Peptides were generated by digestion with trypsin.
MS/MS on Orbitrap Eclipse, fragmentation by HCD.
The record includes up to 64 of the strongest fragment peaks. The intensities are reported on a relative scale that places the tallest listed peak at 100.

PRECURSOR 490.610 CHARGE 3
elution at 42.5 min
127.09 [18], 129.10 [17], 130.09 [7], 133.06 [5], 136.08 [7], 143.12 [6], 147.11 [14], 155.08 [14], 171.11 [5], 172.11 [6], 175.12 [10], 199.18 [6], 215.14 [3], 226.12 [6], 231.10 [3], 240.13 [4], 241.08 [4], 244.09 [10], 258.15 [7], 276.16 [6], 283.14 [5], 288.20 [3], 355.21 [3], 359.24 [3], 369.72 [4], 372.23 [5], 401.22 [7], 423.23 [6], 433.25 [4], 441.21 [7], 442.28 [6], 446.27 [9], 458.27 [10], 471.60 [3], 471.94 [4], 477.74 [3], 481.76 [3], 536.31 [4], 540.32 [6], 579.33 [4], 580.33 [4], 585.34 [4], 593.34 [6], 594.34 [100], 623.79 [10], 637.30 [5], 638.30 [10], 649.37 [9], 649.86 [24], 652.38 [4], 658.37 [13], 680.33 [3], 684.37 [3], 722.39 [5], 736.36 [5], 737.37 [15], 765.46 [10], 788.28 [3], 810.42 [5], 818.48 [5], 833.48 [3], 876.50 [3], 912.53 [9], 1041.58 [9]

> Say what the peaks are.
147.11 y1 +K; 276.16 y2 +E; 423.23 y3 +F; 536.31 y4 +L; 833.48 y7 +PTV; 594.34 y10 2+ +PTR; 658.37 y11 2+ +Q; 471.60 y12 3+ +P; 155.08 b2 +GP; 283.14 b3 +Q; 129.10 y1-H2O; 130.09 y1-NH3; 258.15 y2-H2O; 585.34 y10-H2O 2+; 649.37 y11-H2O 2+; 649.86 y11-NH3 2+; 127.09 a2; 226.12 internal-PQ; 355.21 internal-PTR; 652.38 internal-PTRPTV; 471.94 y12 3+ iso1

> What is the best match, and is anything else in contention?
GPQPTRPTVLFEK (0.99)